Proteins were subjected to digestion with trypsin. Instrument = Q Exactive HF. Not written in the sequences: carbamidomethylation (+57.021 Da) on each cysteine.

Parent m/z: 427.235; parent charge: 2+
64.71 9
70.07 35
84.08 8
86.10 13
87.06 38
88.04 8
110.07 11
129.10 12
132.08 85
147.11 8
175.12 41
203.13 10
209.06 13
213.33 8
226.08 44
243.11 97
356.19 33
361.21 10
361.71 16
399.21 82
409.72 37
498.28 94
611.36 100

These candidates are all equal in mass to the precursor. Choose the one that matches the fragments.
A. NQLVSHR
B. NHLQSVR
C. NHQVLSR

Chosen: A (NQLVSHR).

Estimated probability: 90%
Peak annotations: y1 = 175.12 | y3 = 399.21 | y4 = 498.28 | y5 = 611.36 | b2 = 243.11 | b3 = 356.19 | y6-H2O^2 = 361.21 | b2-NH3 = 226.08 | a1 = 87.06 | immonium L/I = 86.10 | immonium H = 110.07